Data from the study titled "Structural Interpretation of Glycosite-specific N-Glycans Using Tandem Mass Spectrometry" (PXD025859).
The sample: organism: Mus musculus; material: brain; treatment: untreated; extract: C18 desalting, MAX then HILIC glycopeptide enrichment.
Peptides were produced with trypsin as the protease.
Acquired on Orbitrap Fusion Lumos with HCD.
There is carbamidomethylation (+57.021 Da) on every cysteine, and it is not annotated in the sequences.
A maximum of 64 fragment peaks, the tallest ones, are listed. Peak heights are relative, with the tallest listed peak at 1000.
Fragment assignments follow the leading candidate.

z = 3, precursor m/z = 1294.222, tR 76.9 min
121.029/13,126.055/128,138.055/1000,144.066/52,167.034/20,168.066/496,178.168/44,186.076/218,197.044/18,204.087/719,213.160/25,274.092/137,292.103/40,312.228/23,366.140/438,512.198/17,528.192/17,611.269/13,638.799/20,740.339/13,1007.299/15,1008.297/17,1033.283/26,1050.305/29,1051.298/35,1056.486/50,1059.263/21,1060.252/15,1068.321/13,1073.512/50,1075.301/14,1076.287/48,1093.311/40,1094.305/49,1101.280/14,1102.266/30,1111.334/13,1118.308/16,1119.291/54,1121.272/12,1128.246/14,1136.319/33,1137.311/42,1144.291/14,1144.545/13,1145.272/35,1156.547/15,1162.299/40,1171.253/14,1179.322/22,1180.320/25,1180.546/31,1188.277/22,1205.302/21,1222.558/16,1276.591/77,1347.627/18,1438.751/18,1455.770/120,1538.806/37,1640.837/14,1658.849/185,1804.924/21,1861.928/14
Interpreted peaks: 1073.512 y10 | 1144.545 y11 +A | 213.160 b2 +VL | 312.228 b3 +V | 1056.486 y10-17 | 138.055 HexNAc fragment oxonium | 144.066 HexNAc fragment oxonium | 168.066 HexNAc-2H2O oxonium | 186.076 HexNAc-H2O oxonium | 204.087 HexNAc oxonium | 274.092 NeuAc-H2O oxonium | 292.103 NeuAc oxonium | 366.140 HexHexNAc oxonium | 512.198 HexHexNAcFuc oxonium | 528.192 Hex2HexNAc oxonium | 1455.770 Y0 | 1658.849 Y1 | 1804.924 Y1+Fuc | 1861.928 Y2 | 611.269 int PPSEEA
Best candidate: VLVAPPSEEAN(+2424.87)TTK [strong]
PTMs: an N-glycan of composition HexNAc5Hex6Fuc1NeuAc1 on N11
Calculated mass: 3879.6288 Da
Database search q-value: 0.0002
Protein match: Excitatory amino acid transporter 2 (Slc1a2, P43006)
Organism: Mus musculus
Observed mass: 3879.644 Da
Stretches of unproven order: V1-L2, P5-K14